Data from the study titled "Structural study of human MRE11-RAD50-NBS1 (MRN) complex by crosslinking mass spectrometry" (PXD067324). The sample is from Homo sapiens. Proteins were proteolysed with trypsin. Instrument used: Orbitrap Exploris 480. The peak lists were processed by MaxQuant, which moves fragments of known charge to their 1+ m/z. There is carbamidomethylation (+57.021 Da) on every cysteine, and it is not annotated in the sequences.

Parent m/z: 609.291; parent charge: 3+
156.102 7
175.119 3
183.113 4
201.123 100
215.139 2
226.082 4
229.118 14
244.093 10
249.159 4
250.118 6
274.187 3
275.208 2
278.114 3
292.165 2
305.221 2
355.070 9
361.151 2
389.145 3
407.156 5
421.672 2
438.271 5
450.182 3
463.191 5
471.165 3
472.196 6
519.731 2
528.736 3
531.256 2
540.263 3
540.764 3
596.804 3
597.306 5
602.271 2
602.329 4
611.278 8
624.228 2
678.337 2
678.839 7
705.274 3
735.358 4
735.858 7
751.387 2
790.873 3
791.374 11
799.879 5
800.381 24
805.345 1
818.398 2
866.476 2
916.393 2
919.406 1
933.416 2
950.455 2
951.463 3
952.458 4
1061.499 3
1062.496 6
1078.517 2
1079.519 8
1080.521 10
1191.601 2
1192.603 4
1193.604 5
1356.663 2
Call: DIENYIQDGKD[Dehydrated]DYKK (0.30) or DIENYIQDGKDD[Dehydrated]YKK (0.30) or DIENYIQD[Dehydrated]GKDDYKK (0.15) or something unlisted (0.25)
The doubt is over which residue is modified.
Measured neutral mass: 1824.851 Da
Explained peaks (top candidate): a2 = 201.12 | b2 = 229.12 | y2 = 275.21 | internal ENY-H2O = 389.15 | internal ENY = 407.16 | y3 = 438.27 | y7-NH3 = 818.40 | y8 = 950.46 | y9 = 1078.52 | y10 = 1191.60